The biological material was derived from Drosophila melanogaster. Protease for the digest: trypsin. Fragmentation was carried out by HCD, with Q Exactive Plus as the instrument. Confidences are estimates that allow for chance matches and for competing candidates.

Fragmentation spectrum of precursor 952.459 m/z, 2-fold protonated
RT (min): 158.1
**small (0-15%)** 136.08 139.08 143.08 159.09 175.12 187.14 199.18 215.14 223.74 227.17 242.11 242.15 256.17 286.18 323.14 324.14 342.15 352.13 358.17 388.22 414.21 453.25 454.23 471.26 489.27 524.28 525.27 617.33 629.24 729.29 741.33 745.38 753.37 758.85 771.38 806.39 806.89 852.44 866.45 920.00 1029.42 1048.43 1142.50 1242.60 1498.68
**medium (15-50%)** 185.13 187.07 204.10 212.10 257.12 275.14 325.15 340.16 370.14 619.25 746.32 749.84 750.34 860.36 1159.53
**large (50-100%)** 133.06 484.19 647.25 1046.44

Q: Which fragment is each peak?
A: 133.06: y1; 136.08: Y immonium; 143.08: internal AA; 159.09: W immonium; 185.13: internal IA; 187.07: y2-NH3; 187.14: internal TI-CO; 204.10: y2; 215.14: internal TI; 242.15: internal IQ; 256.17: internal IAA; 257.12: y3-H2O; 275.14: y3; 286.18: internal TIA; 340.16: internal QQT-H2O; 342.15: a2; 352.13: b2-H2O; 358.17: internal QQT; 370.14: b2; 388.22: y4; 414.21: internal NWI; 471.26: y5-H2O; 484.19: b3; 489.27: y5; 617.33: y6; 619.25: a4; 629.24: b4-H2O; 647.25: b4; 729.29: b5-NH3; 745.38: y7; 746.32: b5; 860.36: b6; 1029.42: b7-NH3; 1046.44: b7; 1142.50: b8-NH3; 1159.53: b8; 1498.68: b11-H2O

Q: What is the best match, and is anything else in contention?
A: [Acetyl]-VC[Nethylmaleimide]NYVNWIQQTIAAN (fairly confident, 85%); else other (doubtful, 15%)

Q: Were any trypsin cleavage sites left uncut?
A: The peptide contains none.